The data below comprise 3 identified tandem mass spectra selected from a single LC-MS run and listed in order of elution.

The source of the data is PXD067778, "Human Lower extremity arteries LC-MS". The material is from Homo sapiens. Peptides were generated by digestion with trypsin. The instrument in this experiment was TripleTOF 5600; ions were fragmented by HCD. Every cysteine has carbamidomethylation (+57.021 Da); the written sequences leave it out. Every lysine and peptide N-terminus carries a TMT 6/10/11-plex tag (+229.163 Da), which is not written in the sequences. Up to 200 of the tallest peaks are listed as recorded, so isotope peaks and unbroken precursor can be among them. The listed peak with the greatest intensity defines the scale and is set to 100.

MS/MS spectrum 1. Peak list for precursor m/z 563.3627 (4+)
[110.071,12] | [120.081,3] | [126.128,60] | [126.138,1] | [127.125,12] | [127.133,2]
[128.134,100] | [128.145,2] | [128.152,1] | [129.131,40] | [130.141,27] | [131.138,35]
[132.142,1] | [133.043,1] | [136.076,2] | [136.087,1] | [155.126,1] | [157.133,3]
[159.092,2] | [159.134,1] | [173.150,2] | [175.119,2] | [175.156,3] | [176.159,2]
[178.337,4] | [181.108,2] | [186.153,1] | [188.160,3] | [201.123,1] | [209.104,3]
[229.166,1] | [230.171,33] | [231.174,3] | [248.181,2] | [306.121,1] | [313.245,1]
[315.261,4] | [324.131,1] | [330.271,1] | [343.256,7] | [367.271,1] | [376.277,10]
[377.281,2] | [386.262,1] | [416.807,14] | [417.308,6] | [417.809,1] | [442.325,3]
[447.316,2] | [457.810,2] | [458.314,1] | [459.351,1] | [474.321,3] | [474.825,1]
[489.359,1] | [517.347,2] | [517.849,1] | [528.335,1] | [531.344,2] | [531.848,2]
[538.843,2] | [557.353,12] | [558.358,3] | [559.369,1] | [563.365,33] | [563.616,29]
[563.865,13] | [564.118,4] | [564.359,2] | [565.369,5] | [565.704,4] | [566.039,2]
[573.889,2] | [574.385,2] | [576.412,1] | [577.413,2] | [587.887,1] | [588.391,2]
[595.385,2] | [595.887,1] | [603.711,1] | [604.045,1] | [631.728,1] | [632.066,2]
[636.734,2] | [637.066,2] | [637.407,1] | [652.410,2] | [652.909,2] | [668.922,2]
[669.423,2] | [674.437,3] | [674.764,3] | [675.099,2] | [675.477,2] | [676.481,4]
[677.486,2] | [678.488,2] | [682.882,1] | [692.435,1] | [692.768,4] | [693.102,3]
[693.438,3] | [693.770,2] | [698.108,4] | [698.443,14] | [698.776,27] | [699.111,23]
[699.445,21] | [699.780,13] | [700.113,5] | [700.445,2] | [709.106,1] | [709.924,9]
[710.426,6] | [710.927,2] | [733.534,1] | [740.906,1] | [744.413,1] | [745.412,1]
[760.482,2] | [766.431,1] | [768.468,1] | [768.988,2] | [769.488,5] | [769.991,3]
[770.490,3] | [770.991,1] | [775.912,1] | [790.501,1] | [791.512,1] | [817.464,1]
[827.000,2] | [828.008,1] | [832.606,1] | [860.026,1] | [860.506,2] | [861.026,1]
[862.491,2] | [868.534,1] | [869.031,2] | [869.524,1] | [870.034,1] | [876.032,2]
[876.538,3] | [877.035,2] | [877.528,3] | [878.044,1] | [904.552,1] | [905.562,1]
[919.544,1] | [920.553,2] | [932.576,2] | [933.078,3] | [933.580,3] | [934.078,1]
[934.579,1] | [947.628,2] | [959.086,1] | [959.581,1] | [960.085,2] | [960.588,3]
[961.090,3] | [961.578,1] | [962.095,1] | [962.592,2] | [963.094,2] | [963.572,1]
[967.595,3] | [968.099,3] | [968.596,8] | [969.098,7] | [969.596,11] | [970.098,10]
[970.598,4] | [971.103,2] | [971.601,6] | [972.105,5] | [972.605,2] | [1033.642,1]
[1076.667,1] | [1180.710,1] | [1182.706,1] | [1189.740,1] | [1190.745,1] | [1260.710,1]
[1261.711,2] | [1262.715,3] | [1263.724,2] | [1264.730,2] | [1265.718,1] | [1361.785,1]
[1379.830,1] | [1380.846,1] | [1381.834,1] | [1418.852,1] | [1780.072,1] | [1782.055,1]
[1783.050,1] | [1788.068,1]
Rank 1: LVDKFLEDVKK - firm
Mods: only the fixed ones; Share of listed intensity explained: 57%; Source protein: Alpha-1-antitrypsin (SERPINA1, P01009); Protein's organism: Homo sapiens
Matched peaks: 120.081 = imm. F; 126.128 = reporter ion; 127.125 = reporter ion; 127.133 = reporter ion; 128.134 = reporter ion; 129.131 = reporter ion; 130.141 = reporter ion; 131.138 = reporter ion; 132.142 = reporter ion isotope; 230.171 = whole tag; 231.174 = whole tag isotope; 315.261 = a1; 343.256 = b1; 367.271 = y2^2+; 376.277 = y1; 377.281 = y1 isotope; 416.807 = y3^2+; 417.308 = y3^2+ isotope; 417.809 = y3^2+ 2nd isotope; 442.325 = b2; 457.810 = b4^2+; 458.314 = b4^2+ isotope; 474.321 = y4^2+; 474.825 = y4^2+ isotope; 531.344 = b5^2+; 531.848 = b5^2+ isotope; 538.843 = y5^2+; 557.353 = b3; 558.358 = b3 isotope; 563.365 = prec^4+; 563.616 = prec^4+ isotope; 563.865 = prec^4+ 2nd isotope; 564.118 = prec^4+ 3rd isotope; 565.369 = y8^3+; 565.704 = y8^3+ isotope; 566.039 = y8^3+ 2nd isotope; 587.887 = b6^2+; 588.391 = b6^2+ isotope; 595.385 = y6^2+; 595.887 = y6^2+ isotope; 603.711 = y9^3+; 604.045 = y9^3+ isotope; 636.734 = y10^3+; 637.066 = y10^3+ isotope; 652.410 = b7^2+; 652.909 = b7^2+ isotope; 668.922 = y7^2+; 669.423 = y7^2+ isotope; 709.924 = b8^2+; 710.426 = b8^2+ isotope; 710.927 = b8^2+ 2nd isotope; 733.534 = y2; 832.606 = y3; 947.628 = y4

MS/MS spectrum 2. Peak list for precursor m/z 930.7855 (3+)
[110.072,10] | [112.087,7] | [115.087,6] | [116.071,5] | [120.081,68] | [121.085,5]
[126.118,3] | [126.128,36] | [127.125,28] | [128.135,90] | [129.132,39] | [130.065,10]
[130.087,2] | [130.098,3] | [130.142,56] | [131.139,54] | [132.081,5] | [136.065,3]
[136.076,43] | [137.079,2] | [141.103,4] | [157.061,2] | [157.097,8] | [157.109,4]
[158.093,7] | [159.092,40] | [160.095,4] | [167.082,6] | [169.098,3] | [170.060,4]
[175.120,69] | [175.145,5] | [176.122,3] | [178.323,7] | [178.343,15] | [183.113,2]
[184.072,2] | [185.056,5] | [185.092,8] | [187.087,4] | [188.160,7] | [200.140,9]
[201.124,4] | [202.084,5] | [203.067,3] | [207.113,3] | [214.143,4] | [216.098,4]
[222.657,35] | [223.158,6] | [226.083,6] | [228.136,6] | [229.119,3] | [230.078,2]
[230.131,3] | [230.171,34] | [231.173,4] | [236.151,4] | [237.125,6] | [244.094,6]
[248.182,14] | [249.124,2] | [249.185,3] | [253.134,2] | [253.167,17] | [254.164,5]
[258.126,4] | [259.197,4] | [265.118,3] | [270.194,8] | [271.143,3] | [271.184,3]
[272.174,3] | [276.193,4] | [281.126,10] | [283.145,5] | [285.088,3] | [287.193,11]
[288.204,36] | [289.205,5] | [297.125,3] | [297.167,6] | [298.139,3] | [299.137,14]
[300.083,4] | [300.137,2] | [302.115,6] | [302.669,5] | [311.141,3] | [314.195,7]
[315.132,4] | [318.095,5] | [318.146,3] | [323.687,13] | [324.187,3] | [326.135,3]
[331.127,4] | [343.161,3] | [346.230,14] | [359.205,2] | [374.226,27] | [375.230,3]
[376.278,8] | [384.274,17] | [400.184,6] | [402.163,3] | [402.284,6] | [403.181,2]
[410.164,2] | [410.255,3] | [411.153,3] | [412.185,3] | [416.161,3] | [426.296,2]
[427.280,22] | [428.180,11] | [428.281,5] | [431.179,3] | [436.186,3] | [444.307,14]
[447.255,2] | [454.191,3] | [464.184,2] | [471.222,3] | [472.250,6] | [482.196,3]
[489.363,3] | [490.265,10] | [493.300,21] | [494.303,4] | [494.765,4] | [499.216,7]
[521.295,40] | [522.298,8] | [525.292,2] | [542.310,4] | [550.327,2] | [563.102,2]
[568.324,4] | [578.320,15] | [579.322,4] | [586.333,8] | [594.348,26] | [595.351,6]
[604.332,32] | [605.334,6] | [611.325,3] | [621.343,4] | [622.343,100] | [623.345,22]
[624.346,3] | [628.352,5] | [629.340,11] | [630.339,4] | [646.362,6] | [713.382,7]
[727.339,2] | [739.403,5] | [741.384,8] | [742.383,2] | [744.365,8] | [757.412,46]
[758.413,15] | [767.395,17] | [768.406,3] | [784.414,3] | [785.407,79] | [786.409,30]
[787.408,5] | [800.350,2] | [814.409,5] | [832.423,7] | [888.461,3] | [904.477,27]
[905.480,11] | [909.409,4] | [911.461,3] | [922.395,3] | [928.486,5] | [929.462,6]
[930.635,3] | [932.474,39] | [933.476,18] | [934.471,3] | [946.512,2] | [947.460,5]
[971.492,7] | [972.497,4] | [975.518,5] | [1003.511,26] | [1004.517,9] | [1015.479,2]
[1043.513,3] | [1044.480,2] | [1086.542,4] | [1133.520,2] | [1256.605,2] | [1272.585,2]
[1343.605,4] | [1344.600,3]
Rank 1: GSFTYFAPSNEAWDNLDSDIRR - firm
Mods: only the fixed ones; Share of listed intensity explained: 78%; Source protein: Periostin (POSTN, Q15063); Protein's organism: Homo sapiens
Matched peaks: 112.087 = imm. R-NH3; 120.081 = imm. F; 121.085 = imm. F isotope; 126.118 = reporter ion; 126.128 = reporter ion; 127.125 = reporter ion; 128.135 = reporter ion; 129.132 = reporter ion; 130.142 = reporter ion; 131.139 = reporter ion; 136.076 = imm. Y; 137.079 = imm. Y isotope; 141.103 = int AP-CO; 157.097 = int PS-CO; 157.109 = y1-H2O; 158.093 = y1-NH3; 159.092 = imm. W; 160.095 = imm. W isotope; 167.082 = int PS-H2O; 169.098 = int AP; 175.120 = y1; 176.122 = y1 isotope; 184.072 = int SN-H2O; 185.056 = int DS-H2O; 185.092 = int PS; 200.140 = int NL-CO; 201.124 = int LD-CO; 202.084 = int SN; 203.067 = int DS; 214.143 = y3-NH3^2+; 216.098 = int NE-CO; 222.657 = y3^2+; 223.158 = y3^2+ isotope; 226.083 = int NE-H2O; 228.136 = int NL; 229.119 = int LD; 230.078 = int DN; 230.131 = int AW-CO; 230.171 = whole tag; 231.173 = whole tag isotope; 237.125 = int TY-CO; 244.094 = int NE; 249.124 = int FT; 258.126 = int AW; 259.197 = a1; 265.118 = int TY; 270.194 = int IR; 281.126 = int PSN-H2O; 283.145 = int YF-CO; 287.193 = b1; 299.137 = int PSN; 300.083 = int DSD-H2O; 300.137 = int PSN isotope; 302.115 = int WD; 311.141 = int YF; 314.195 = y2-NH3; 315.132 = int NEA; 318.095 = int DSD; 323.687 = y5^2+; 324.187 = y5^2+ isotope; 331.127 = int SNE; 343.161 = int DNL; 346.230 = a2; 374.226 = b2; 375.230 = b2 isotope; 402.163 = int SNEA; 412.185 = int FTY; 416.161 = int WDN; 426.296 = y3-H2O; 427.280 = y3-NH3; 428.180 = int PSNE; 428.281 = y3-NH3 isotope; 431.179 = int LDSD; 444.307 = y3; 472.250 = int SDIR; 493.300 = a3; 494.303 = a3 isotope; 494.765 = y8^2+; 499.216 = int PSNEA; 521.295 = b3; 522.298 = b3 isotope; 542.310 = y4-NH3; 594.348 = a4; 595.351 = a4 isotope; 604.332 = b4-H2O; 605.334 = b4-H2O isotope; 622.343 = b4; 623.345 = b4 isotope; 624.346 = b4 2nd isotope; 628.352 = y5-H2O; 629.340 = y5-NH3; 630.339 = y5-NH3 isotope; 646.362 = y5; 744.365 = y6-NH3; 757.412 = a5; 758.413 = a5 isotope; 767.395 = b5-H2O; 785.407 = b5; 786.409 = b5 isotope; 787.408 = b5 2nd isotope; 904.477 = a6; 905.480 = a6 isotope; 932.474 = b6; 933.476 = b6 isotope; 934.471 = b6 2nd isotope; 971.492 = y8-NH3; 972.497 = y8-NH3 isotope; 975.518 = a7; 1003.511 = b7; 1004.517 = b7 isotope

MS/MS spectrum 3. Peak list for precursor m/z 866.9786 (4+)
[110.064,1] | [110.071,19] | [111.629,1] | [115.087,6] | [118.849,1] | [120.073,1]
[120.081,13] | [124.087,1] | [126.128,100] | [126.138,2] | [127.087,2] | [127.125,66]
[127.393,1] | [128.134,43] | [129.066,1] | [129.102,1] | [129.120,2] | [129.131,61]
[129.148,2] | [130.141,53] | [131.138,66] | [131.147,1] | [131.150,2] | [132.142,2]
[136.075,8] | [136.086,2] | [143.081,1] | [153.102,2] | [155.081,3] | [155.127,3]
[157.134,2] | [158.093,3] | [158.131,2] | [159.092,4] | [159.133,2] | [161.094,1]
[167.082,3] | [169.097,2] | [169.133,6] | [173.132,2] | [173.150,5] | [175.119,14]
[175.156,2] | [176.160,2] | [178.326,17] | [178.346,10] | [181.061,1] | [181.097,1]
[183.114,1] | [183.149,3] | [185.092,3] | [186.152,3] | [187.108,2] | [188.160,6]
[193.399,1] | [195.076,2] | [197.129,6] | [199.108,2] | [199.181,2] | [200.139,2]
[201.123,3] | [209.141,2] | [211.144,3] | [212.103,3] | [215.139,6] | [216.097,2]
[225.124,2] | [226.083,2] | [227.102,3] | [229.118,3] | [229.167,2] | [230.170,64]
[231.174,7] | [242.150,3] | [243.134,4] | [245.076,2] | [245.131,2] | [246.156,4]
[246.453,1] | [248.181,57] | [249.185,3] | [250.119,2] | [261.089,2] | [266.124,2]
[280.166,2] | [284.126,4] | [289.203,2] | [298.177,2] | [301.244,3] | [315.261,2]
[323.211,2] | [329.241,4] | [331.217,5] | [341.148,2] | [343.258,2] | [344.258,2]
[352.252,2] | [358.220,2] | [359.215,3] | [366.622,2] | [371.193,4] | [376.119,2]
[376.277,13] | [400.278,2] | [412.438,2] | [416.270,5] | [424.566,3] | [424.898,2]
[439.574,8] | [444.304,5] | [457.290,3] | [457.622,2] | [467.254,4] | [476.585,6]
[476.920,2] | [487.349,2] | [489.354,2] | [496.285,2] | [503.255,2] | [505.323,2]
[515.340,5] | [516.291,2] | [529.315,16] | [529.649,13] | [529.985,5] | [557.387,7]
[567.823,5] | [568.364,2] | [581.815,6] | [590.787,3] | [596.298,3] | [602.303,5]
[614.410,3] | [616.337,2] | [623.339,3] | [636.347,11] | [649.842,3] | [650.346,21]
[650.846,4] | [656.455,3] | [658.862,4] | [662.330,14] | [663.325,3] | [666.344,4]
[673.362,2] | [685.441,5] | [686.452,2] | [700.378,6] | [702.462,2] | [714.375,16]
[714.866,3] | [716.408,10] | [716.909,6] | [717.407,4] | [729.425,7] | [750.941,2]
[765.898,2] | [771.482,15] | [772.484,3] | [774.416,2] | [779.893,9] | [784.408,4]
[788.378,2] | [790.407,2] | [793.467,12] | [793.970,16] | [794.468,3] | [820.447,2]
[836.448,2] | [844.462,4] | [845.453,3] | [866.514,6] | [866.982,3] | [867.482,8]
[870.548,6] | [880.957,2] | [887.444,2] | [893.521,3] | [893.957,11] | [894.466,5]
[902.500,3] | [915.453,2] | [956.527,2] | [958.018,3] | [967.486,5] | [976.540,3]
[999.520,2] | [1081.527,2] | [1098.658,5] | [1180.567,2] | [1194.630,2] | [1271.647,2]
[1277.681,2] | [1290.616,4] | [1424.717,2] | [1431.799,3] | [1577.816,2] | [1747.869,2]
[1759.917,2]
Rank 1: TIIVDVLDVPGPVGTPFLAHNLTNESCK - good
Mods: only the fixed ones; Share of listed intensity explained: 45%; Source protein: Titin (TTN, Q8WZ42); Protein's organism: Homo sapiens
Matched peaks: 110.071 = imm. H; 120.081 = imm. F; 126.128 = reporter ion; 127.125 = reporter ion; 128.134 = reporter ion; 129.131 = reporter ion; 130.141 = reporter ion; 131.138 = reporter ion; 131.147 = reporter ion; 131.150 = reporter ion; 132.142 = reporter ion isotope; 230.170 = whole tag; 231.174 = whole tag isotope; 331.217 = b1; 376.277 = y1; 444.304 = b2; 557.387 = b3; 623.339 = y3; 656.455 = b4; 666.344 = y9^2+; 771.482 = b5; 772.484 = b5 isotope; 866.982 = prec^4+; 870.548 = b6; 967.486 = y6; 1098.658 = b8; 1759.917 = y13